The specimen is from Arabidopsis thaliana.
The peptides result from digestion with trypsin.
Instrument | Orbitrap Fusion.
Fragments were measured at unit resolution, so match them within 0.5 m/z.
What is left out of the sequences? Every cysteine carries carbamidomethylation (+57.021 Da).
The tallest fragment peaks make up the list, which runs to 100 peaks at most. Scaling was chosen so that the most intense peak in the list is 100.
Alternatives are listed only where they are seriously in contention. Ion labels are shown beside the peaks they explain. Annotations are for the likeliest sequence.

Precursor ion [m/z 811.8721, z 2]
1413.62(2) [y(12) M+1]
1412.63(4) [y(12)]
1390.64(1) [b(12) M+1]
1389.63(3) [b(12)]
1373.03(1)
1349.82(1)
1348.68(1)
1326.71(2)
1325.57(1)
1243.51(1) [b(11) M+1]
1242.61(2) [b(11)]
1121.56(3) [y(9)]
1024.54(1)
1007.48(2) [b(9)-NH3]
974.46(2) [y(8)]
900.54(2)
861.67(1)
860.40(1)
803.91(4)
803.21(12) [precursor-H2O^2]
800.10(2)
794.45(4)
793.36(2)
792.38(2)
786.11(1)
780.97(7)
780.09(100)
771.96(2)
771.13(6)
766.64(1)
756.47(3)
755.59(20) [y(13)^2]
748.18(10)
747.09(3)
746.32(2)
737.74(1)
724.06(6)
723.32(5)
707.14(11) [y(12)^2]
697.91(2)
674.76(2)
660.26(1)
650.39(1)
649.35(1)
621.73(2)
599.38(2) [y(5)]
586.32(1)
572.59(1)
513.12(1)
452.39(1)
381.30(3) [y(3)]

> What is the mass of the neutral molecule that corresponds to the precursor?
In daltons, 1621.730, from (m/z − 1.00728) × 2.

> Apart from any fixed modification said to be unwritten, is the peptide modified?
Yes. Modification entry: oxidation on M5 and oxidation on M9.

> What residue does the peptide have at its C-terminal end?
K = lysine.

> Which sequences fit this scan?
IPSGM(+15.99)FNNM(+15.99)FAFSK
Estimated confidence: 0.99
Alternatives: nothing close

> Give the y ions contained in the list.
y3, y5, y8, y9, y12 and y13.